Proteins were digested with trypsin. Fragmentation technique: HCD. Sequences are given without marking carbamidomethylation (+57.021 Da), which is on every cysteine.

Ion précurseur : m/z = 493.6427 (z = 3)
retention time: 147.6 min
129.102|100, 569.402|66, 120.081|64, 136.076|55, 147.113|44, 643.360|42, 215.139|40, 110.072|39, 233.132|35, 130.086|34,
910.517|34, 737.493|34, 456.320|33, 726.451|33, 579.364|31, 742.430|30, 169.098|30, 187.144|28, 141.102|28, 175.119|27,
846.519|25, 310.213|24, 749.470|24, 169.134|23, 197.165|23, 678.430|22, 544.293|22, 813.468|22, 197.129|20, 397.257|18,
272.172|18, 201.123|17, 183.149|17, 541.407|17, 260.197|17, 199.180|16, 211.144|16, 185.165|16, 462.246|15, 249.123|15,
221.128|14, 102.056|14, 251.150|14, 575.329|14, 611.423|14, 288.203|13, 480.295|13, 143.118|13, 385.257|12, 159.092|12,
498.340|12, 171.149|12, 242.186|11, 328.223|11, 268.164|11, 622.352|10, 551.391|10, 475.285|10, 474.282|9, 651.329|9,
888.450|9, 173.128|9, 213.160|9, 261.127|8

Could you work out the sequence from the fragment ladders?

With a charge of 3+, the precursor at m/z 493.6427 amounts to 1477.906 Da as a neutral molecule.

Starting from water plus a proton (19.018), the y series reads from the C-terminus:
y1 147.113: +128.095 = K
y2 260.197: +113.084 = L/I
y3 397.257: +137.060 = H
y4 544.293: +147.036 = M(+15.99)
y5 643.360: +99.067 = V
y6 742.430: +99.070 = V
y7 813.468: +71.038 = A
y8 910.517: +97.049 = P
The gap from the last y ion to the whole peptide (MH+) is 568.40, which corresponds to a gap (residues unknown)

b series, N-terminal residue first, counted from a proton (1.007):
b2 242.186: +241.179 = maybe K + L/I; order not shown
b4 456.320: +214.134 = maybe L/I + T; order not shown
b5 569.402: +113.082 = L/I
b7 737.493: +168.091 = maybe A + P; order not shown

Partial sequence: (241.179 Da)(214.134 Da)LPAVVM[Oxidation]HLK. Read L as L or I.

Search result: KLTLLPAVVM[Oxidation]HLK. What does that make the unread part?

241.179 Da is KL, whose residues add up to 241.179.
214.134 Da is TL, whose residues add up to 214.132.
The peptide's calculated mass is 1477.905 Da.

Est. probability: 0.99
Peak annotations: 110.07 = H immonium, 129.10 = y1-H2O, 130.09 = y1-NH3, 147.11 = y1, 242.19 = b2, 260.20 = y2, 268.16 = int. PAV, 310.21 = int. LTL-H2O, 328.22 = int. LTL, 397.26 = y3, 456.32 = b4, 480.30 = y4-CH4SO, 541.41 = a5, 544.29 = y4, 551.39 = b5-H2O, 569.40 = b5, 579.36 = y5-CH4SO, 643.36 = y5, 651.33 = int. PAVVM[Oxidation]H, 678.43 = y6-CH4SO, 737.49 = b7, 742.43 = y6, 749.47 = y7-CH4SO, 813.47 = y7, 846.52 = y8-CH4SO, 910.52 = y8